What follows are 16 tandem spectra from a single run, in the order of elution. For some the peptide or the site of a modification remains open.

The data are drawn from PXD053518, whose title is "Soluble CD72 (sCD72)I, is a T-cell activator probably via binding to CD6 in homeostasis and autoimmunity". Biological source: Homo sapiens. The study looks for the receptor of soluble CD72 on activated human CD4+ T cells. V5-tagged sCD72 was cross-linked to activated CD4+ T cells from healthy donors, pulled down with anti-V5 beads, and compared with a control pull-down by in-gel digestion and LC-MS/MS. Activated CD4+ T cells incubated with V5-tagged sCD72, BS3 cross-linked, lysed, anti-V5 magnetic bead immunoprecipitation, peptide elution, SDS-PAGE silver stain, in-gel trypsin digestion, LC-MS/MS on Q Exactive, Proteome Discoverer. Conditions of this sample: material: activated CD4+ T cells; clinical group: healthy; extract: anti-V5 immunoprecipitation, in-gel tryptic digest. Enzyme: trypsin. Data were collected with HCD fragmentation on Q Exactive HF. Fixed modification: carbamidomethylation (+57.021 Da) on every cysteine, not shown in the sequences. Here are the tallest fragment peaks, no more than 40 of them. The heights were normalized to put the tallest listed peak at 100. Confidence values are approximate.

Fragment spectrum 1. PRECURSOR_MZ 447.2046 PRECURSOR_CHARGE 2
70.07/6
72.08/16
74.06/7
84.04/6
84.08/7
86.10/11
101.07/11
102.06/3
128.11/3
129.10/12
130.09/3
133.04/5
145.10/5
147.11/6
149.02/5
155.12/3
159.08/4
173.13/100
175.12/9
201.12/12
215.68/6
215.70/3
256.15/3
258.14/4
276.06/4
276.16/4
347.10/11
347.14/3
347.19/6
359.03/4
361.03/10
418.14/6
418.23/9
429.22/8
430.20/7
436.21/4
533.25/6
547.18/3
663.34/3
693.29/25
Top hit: TVCDAAEK - very high
Intensity explained: 71% | Species: Homo sapiens | Order taken from the database: T1-V2
Identified fragments:
- 173.13: a2
- 693.29: y6
- 72.08: immonium V
- 201.12: b2
- 129.10: y1-H2O
- 347.10: int. CDA
- 418.23: y4
- 74.06: a1
- 84.08: immonium K-NH3
- 147.11: y1
- 84.04: immonium E-H2O
- 418.14: int. CDAA
- 533.25: y5
- 347.19: y3
- 133.04: immonium C(cam)
- 276.16: y2
- 258.14: y2-H2O
- 276.06: int. CD
- 130.09: y1-NH3
- 347.14: y6++
- 102.06: immonium E

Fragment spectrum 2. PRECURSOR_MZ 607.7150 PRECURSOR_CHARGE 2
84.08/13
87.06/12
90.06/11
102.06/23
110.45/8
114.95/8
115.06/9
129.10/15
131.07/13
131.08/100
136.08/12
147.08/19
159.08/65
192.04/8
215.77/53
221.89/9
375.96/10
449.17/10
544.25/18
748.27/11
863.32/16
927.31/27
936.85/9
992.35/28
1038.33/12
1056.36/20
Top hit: no reliable match

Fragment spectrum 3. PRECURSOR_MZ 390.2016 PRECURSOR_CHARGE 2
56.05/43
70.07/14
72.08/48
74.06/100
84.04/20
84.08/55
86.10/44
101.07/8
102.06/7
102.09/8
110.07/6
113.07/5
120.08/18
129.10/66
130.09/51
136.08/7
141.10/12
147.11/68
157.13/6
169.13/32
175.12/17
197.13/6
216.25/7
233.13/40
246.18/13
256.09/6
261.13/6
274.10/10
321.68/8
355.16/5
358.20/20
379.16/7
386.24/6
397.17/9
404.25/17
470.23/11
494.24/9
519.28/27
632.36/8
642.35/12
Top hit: M[+15.9949]LDGTVK - very high
Intensity explained: 69% | Species: Homo sapiens | Order taken from the database: G4-T5
Identified fragments:
- 74.06: immonium T
- 147.11: y1
- 129.10: y1-H2O
- 84.08: immonium K-NH3
- 130.09: y1-NH3
- 72.08: immonium V
- 86.10: immonium L/I
- 233.13: a2
- 519.28: y5
- 358.20: precursor-CH4SO++
- 404.25: y4
- 246.18: y2
- 274.10: int. DGT
- 632.36: y6
- 386.24: y4-H2O
- 256.09: int. DGT-H2O
- 197.13: b2-CH4SO
- 261.13: b2

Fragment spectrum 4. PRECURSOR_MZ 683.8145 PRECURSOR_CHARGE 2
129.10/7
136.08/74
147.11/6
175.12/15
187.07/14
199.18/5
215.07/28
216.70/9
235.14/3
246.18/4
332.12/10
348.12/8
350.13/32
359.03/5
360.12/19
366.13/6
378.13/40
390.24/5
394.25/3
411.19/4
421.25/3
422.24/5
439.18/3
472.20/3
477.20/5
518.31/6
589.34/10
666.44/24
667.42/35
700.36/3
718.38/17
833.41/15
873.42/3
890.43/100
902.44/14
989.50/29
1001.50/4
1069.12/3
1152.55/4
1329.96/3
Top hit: not identified

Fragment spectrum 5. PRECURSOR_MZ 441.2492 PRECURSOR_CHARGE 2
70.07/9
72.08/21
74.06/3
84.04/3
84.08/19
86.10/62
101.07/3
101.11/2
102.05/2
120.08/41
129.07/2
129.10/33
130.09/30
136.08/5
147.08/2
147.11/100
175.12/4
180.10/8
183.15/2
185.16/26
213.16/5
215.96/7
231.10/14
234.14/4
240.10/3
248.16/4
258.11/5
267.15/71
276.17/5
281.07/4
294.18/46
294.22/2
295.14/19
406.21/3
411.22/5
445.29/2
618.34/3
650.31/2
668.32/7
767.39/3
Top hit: not identified

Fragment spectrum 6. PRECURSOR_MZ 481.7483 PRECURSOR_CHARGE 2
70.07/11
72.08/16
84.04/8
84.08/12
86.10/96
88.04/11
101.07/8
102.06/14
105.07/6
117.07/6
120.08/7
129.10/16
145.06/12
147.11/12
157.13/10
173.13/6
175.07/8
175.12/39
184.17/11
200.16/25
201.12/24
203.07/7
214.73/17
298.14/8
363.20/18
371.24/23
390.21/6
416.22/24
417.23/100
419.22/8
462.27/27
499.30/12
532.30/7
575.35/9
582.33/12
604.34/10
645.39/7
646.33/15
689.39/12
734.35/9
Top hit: SGENLVTSR - very high
Intensity explained: 37% | Species: Homo sapiens | Order taken from the database: S1-G2, T7-S8
Identified fragments:
- 86.10: immonium L/I
- 175.12: y1
- 462.27: y4
- 363.20: y3
- 72.08: immonium V
- 102.06: immonium E
- 145.06: b2
- 689.39: y6
- 575.35: y5
- 84.04: immonium E-H2O
- 117.07: a2

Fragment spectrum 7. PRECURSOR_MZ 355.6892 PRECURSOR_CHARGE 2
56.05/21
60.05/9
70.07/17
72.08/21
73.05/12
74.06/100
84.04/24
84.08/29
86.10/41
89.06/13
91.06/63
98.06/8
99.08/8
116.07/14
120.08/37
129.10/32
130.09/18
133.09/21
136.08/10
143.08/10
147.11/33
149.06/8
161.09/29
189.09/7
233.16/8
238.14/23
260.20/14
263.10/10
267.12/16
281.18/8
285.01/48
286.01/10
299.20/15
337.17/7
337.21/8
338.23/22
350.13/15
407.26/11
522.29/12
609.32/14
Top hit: no confident match

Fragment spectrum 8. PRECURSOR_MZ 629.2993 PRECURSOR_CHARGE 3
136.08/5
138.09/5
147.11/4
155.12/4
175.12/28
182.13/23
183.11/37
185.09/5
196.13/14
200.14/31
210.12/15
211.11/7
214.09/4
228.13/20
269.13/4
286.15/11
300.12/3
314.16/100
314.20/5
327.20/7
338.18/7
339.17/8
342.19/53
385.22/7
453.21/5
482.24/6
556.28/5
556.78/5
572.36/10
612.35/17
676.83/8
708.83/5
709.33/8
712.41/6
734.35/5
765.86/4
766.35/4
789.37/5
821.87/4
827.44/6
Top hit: QVQNGPSPDEM[+15.9949]DIQRR - high
Intensity explained: 32% | Species: Homo sapiens | Order taken from the database: Q1-V2, Q3-N4, G5-D9, E10-D12, I13-R15
Identified fragments:
- 200.14: a2
- 175.12: y1
- 228.13: b2
- 210.12: b2-H2O
- 572.36: y4
- 339.17: b3-NH3
- 676.83: y12-CH4SO++
- 709.33: y12++ isotope
- 338.18: b3-H2O
- 211.11: b2-NH3
- 482.24: y7++
- 708.83: y12++
- 453.21: b4-NH3
- 269.13: int. NGP

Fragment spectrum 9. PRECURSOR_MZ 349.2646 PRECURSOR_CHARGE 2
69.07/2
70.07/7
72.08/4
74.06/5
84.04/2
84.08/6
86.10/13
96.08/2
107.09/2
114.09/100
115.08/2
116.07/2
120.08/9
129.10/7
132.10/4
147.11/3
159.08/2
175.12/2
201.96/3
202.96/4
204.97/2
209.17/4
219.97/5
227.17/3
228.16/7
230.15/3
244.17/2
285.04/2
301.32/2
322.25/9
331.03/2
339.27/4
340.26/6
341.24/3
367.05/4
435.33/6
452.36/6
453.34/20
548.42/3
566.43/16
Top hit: unknown

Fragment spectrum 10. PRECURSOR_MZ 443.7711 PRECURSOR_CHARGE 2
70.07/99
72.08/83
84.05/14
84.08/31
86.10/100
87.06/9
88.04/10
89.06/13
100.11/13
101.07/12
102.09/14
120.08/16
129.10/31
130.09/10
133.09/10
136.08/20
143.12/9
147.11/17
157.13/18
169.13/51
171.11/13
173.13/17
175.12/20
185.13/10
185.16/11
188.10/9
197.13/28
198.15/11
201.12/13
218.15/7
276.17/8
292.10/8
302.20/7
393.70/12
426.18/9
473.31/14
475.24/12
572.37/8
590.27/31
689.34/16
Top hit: unassigned

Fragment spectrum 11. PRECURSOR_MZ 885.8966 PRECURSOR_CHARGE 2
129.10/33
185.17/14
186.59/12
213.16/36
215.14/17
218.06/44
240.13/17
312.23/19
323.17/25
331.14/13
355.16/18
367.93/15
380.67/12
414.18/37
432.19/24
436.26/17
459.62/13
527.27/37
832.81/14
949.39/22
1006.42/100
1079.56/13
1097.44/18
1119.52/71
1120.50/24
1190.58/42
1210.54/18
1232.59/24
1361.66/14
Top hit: no confident match

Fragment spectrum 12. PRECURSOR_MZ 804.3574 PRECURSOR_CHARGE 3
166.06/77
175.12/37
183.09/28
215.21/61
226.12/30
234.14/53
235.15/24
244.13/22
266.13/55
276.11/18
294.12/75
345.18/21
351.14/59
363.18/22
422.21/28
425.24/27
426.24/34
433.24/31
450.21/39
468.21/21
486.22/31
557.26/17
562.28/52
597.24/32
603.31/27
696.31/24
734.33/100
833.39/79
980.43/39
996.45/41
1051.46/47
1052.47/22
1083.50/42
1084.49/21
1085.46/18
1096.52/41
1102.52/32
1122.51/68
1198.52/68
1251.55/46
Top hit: no reliable match

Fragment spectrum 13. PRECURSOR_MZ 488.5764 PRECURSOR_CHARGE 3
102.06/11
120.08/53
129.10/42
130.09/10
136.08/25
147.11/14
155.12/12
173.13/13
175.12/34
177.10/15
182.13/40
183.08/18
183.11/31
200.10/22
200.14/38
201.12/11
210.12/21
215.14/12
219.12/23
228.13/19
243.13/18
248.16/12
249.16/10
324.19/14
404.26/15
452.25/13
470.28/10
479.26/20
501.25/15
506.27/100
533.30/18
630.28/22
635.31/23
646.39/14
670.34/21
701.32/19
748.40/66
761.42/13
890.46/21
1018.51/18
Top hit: AQM[+15.9949]VQEDLEKTR - very high
Intensity explained: 22% | Species: Homo sapiens | Order taken from the database: A1-Q2, M3-V4, K10-T11
Identified fragments:
- 175.12: y1
- 200.10: b2
- 890.46: y7
- 183.08: b2-NH3
- 1018.51: y8
- 533.30: y4
- 501.25: y8-NH3++
- 404.26: y3
- 646.39: y5
- 761.42: y6
- 102.06: immonium E

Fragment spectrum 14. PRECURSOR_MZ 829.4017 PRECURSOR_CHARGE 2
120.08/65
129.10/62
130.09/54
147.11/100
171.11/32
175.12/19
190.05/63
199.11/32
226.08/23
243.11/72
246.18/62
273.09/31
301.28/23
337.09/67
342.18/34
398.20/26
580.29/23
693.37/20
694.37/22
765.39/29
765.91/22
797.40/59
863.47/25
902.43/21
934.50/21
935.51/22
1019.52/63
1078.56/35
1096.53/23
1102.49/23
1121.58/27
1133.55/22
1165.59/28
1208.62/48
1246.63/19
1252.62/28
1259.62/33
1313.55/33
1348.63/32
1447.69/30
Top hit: [+42.0106]-M[+15.9949]M[+15.9949]LSTEGREGFVVK - high
Intensity explained: 48% | Species: Homo sapiens | Order taken from the database: T5-F11
Identified fragments:
- 147.11: y1
- 337.09: b2
- 120.08: immonium F
- 190.05: b1
- 129.10: y1-H2O
- 246.18: y2
- 797.40: precursor-CH4SO++
- 130.09: y1-NH3
- 1208.62: y11
- 1313.55: b11
- 273.09: b2-CH4SO
- 1447.69: b13-CH4SO
- 1121.58: y10
Further peaks fit a co-eluting peptide: NQVALNPQNTVFDAK [z=2] - b2 243.11, b3 342.18, y9 1019.52, y10 1133.55, y11 1246.63

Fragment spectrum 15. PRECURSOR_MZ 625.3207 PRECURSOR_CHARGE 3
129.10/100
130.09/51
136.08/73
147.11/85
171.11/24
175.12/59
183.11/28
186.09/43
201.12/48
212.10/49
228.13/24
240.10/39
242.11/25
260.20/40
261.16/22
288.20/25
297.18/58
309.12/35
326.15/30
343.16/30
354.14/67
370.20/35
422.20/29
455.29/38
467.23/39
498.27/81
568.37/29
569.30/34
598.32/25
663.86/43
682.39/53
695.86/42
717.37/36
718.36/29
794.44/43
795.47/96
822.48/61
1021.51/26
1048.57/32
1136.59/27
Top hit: QGANINEIRQM[+15.9949]SGAQIK - high
Intensity explained: 31% | Species: Homo sapiens | Order taken from the database: Q1-G2, A3-I5, N6-Q15
Identified fragments:
- 129.10: y1-H2O
- 147.11: y1
- 354.14: b4-NH3
- 130.09: y1-NH3
- 186.09: b2
- 663.86: y12-CH4SO++
- 695.86: y12++
- 260.20: y2
- 467.23: b5-NH3
- 240.10: b3-NH3

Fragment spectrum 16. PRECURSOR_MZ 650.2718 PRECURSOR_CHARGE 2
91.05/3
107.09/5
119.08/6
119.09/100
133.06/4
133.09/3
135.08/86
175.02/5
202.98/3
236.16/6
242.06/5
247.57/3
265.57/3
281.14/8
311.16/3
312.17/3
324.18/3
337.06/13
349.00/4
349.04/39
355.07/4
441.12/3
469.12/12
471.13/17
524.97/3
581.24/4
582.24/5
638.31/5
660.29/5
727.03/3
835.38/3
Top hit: none found